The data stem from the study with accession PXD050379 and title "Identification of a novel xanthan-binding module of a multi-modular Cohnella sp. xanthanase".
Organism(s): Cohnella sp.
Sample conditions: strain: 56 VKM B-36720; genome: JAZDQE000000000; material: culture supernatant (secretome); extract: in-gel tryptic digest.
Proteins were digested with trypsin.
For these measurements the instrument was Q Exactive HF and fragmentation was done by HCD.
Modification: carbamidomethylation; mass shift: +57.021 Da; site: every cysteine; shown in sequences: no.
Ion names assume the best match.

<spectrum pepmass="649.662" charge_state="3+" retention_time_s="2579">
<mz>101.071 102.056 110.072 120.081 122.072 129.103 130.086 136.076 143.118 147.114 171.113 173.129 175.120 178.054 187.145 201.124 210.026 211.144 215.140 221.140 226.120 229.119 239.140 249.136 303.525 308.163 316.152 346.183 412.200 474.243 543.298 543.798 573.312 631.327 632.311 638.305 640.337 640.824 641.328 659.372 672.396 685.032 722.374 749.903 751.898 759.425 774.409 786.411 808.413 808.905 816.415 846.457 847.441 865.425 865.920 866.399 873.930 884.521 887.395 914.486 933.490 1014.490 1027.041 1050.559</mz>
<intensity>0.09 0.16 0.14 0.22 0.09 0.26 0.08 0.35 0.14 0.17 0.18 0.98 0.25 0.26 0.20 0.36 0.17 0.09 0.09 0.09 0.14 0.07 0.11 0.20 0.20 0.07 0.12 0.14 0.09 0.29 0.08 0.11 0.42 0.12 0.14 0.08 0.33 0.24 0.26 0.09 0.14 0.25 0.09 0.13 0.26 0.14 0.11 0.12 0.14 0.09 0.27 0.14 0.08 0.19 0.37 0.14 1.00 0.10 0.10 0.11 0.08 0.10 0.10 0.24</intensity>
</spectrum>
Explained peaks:
- 175.120: y_1
- 346.183: y_3
- 474.243: y_4
- 573.312: y_5
- 786.411: y_7
- 933.490: y_8
- 751.898: y_13^2
- 816.415: y_14^2
- 873.930: y_15^2
- 201.124: b_2
- 316.152: b_3
- 1014.490: b_9
- 638.305: b_11^2
- 865.425: y_15-17^2
- 173.129: a_2
- 229.119: internal-LD
- 101.071: imm. Q
- 102.056: imm. E
- 120.081: imm. F
- 865.920: y_15-17^2 isotope
Candidate peptides: {"SLDEGQRVEFNVVQGNR": 0.99}
PTMs: none
Elemental formula: C81H131N27O29
Theoretical neutral mass: 1945.9606 Da
Bond coverage: 10 of 16
Order not shown by the fragments: S1-L2, G5-E9, G15-N16